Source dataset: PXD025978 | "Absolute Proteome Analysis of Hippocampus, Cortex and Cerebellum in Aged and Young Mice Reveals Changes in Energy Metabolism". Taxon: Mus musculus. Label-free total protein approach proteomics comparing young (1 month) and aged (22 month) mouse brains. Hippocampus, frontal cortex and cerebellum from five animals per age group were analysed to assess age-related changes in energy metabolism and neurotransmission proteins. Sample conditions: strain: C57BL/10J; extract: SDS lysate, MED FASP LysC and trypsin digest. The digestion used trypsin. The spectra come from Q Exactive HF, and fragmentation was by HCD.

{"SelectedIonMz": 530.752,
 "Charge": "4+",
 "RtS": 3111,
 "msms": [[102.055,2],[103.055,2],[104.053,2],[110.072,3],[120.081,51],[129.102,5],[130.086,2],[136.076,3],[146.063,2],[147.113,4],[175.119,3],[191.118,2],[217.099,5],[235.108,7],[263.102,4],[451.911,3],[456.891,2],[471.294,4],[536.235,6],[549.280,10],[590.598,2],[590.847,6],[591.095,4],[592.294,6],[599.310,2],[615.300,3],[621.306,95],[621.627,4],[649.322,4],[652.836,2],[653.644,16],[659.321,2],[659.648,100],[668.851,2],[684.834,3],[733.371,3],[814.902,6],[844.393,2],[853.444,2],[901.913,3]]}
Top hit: KYEDICPSTHNM(+15.99)DVPNIK
Match confidence: probable
Chemical formula: C90H142N24O31S2
Order taken from the database: K1-D4, P7-V14, P15-I17
Ion assignments:
* 102.055 = immonium E
* 104.053 = immonium M
* 110.072 = immonium H
* 129.102 = y1-H2O
* 130.086 = y1-NH3
* 136.076 = immonium Y
* 147.113 = y1
* 456.891 = y12³⁺
* 471.294 = y4
* 536.235 = b4
* 649.322 = b5
* 652.836 = y12-CH4SO²⁺
* 684.834 = y12²⁺